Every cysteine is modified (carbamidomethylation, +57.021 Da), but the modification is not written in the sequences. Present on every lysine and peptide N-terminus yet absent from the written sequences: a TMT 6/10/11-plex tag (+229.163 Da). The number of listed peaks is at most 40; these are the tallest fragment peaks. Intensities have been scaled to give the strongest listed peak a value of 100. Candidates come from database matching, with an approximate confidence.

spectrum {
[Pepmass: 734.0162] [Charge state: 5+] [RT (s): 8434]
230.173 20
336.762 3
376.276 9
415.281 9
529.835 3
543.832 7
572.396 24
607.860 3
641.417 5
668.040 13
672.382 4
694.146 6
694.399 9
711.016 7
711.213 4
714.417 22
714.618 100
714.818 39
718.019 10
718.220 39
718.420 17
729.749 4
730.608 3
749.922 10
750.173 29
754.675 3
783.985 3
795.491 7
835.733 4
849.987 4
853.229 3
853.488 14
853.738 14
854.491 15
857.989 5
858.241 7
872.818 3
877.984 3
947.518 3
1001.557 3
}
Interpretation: KLEQEQEGEKDIATEKPGS(ph)PVK
Probability correct: 90%
Other contenders: none found
PTMs: phosphorylation on S19
Calculated monoisotopic mass: 3665.0303 Da
Mass error: +3.9 ppm
Matched intensity: 27%
Stretches of unproven order: K1-E3, Q4-E5, G8-D11, I12-S19, P20-V21
Peak identities: 230.173 [cleaved tag]; 376.276 [y(1)]; 415.281 [b(3)++]; 543.832 [b(5)++]; 572.396 [y(3)]; 607.860 [b(6)++]; 641.417 [y(4)-H3PO4]; 668.040 [b(11)+++]; 672.382 [b(7)++]; 714.417 [precursor-H3PO4^5]; 730.608 [precursor-NH3^5]; 783.985 [y(11)-H3PO4++]; 795.491 [y(6)-H3PO4]; 1001.557 [b(11)++]

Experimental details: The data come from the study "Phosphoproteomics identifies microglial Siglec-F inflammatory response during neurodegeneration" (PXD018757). Species sampled: Mus musculus. Sample conditions: method: TMT labelled, phosphopeptide enrichment, LC-MS/MS. For digestion, trypsin was used. Fragmentation used: HCD.